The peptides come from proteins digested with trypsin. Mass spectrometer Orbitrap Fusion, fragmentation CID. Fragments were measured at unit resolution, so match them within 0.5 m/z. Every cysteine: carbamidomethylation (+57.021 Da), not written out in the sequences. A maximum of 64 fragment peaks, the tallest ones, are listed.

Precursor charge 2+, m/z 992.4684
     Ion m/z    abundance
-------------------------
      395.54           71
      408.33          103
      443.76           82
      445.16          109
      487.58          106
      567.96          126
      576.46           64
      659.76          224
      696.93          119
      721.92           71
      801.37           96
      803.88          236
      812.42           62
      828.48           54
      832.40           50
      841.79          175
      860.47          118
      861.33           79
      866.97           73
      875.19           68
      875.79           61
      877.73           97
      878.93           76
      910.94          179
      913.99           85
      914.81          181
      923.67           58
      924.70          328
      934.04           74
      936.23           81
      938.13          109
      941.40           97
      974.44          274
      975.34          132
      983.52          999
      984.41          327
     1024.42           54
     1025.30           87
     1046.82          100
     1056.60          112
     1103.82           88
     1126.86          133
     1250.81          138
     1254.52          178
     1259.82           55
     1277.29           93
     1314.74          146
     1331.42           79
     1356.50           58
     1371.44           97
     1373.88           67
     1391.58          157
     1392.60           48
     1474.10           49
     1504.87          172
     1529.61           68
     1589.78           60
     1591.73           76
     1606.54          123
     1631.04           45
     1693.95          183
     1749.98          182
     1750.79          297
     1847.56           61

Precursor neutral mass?
It comes to 1982.922 Da, via (m/z − 1.00728) × 2.

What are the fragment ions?
1024.42 y8, 1254.52 y10, 1391.58 y11, 1504.87 y12, 1749.98 y15, 875.79 y15(2+), 1589.78 b14, 983.52 precursor-18(2+), 1392.60 y11 13C

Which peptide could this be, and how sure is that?
HPGSTIHETELEEEYGR
Assignment confidence: 99%

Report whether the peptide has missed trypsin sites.
None.

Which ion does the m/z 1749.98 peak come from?
Peak at m/z 1749.98, assigned y15: the last 15 residues (GSTIHETELEEEYGR), charge 1+.

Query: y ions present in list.
y8, y10, y11, y12 and y15.